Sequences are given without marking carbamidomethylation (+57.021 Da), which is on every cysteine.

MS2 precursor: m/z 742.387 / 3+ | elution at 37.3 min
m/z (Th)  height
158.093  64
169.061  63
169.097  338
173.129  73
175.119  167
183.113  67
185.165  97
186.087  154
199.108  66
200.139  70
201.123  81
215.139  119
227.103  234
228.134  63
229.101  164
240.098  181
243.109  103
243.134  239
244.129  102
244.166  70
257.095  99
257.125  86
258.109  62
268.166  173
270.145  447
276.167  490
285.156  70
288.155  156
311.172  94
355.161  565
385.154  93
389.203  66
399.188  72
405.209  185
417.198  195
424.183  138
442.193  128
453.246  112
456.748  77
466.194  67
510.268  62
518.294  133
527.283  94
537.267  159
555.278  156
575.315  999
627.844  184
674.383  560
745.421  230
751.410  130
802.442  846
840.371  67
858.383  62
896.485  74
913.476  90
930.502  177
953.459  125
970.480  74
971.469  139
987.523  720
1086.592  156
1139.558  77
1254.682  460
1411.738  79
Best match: SSIEPEQSLPAVGQGAVGIETR, firm
Chemical formula: C94H157N27O35
Calculated mass: 2224.1335 Da
Protein: Porphobilinogen deaminase (hemC, B6EPK1)
Residues: 186-207
Peaks accounted for:
575.315: y5
802.442: y8
987.523: y10
355.161: internal PEQ
674.383: y6
276.167: y2
1254.682: y13
270.145: b3-H2O
169.097: internal PA
243.134: internal IE
227.103: internal EP
745.421: y7
417.198: b4
405.209: y3
627.844: y13 2+
240.098: internal EQ-H2O
930.502: y9
268.166: internal PAV
175.119: y1
1086.592: y11
288.155: b3
555.278: internal PEQSL
186.087: internal GQ
971.469: b9
518.294: y4
442.193: internal PEQS
953.459: b9-H2O
215.139: internal IE-CO
453.246: internal PAVGQ
243.109: internal GQG
913.476: y9-NH3
257.125: internal QGA
201.123: internal SI
456.748: y9-H2O 2+
1139.558: b11
173.129: internal SI-CO
399.188: b4-H2O
285.156: internal VGQ
183.113: internal SI-H2O
840.371: b8-H2O
389.203: a4
199.108: internal EP-CO
158.093: y1-NH3
228.134: internal AVG
858.383: b8
258.109: internal EQ
510.268: internal PAVGQG

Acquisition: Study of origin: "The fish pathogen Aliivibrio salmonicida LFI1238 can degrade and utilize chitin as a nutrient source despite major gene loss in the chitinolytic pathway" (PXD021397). Sample species: Aliivibrio salmonicida LFI1238. The sample: strain: LFI1238; medium: minimal medium with 1% beta-chitin as sole carbon source; time: mid-exponential phase. Protein digestion was performed with trypsin. Mass spectrometer: Q Exactive. Fragmentation method: HCD.